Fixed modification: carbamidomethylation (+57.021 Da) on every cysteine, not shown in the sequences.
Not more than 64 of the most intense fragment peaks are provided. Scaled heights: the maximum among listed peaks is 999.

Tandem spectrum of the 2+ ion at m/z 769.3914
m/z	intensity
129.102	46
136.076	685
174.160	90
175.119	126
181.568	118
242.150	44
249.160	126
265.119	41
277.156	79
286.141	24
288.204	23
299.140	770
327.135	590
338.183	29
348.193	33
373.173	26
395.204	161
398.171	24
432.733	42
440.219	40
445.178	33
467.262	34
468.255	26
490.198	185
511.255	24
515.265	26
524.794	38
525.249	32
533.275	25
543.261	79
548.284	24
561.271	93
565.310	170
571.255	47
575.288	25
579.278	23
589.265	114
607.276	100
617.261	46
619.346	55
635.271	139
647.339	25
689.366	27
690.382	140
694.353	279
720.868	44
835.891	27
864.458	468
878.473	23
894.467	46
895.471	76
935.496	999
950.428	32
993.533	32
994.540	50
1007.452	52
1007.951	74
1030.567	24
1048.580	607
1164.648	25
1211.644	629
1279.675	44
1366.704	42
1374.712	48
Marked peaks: 175.119 is y1 +R, 338.183 is y2 +Y, 395.204 is y3 +G, 565.310 is y4 +K(+42.01), 694.353 is y5 +E, 864.458 is y6 +K(+42.01), 432.733 is y6^2, 935.496 is y7 +A, 468.255 is y7^2, 1048.580 is y8 +L, 524.794 is y8^2, 1211.644 is y9 +Y, 1374.712 is y10 +Y, 327.135 is b2 +YY, 490.198 is b3 +Y, 548.284 is y4-NH3, 1030.567 is y8-H2O, 299.140 is a2, 242.150 is int(AK(+42.01)), 249.160 is int(YL-CO), 277.156 is int(YL), 348.193 is int(YLA), 440.219 is int(YYL), 511.255 is int(YYLA), 136.076 is Imm-Y
Candidate: YYYLAK(+42.01)EK(+42.01)GYR, fairly high, 90%
Mods: acetylation on K6 and acetylation on K8
Precursor error: +4.5 ppm
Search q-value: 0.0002
From protein: 27S pre-rRNA (guanosine(2922)-2'-O)-methyltransferase (SPB1, P25582)
Species: Saccharomyces cerevisiae

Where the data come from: Origin (species): Saccharomyces cerevisiae. Experimental condition: material: cells; medium: medium lacking leucine and uracil. The peptides come from proteins digested with trypsin. Precursors were fragmented using HCD; instrument: Orbitrap Eclipse.